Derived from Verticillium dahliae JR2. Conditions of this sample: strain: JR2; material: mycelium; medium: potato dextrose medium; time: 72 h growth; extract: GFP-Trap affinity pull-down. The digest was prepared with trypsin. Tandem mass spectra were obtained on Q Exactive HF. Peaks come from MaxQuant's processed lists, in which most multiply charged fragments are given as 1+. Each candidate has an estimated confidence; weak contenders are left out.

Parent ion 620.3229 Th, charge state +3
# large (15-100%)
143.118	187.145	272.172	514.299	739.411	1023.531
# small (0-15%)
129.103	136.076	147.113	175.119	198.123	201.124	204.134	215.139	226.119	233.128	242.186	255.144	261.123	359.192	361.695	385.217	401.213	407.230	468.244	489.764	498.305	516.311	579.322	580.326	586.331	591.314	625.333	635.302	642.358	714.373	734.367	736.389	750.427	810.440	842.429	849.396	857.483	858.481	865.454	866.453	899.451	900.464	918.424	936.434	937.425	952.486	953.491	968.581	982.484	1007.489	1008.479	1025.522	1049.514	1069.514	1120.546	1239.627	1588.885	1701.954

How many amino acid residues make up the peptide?
The peptide is 16 residues long.

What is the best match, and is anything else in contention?
KVDEYVDSLAPQIEPR (prob. 0.99)

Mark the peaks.
136.076: imm(Y), 175.119: y1, 198.123: internal PQ-CO, 201.124: internal SL, 226.119: internal PQ, 255.144: y2-NH3, 272.172: y2, 361.695: y6-NH3++, 401.213: y3, 468.244: internal PQIE, 514.299: y4, 625.333: y5-NH3, 635.302: b5, 642.358: y5, 734.367: b6, 739.411: y6, 810.440: y7, 849.396: b7, 918.424: b8-H2O, 936.434: b8, 1049.514: b9, 1120.546: b10

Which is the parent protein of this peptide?
Uncharacterized protein (BJF96_g9733, A0AA45AHM1), residues 13 to 28 (other genes whose proteins hold it: 2).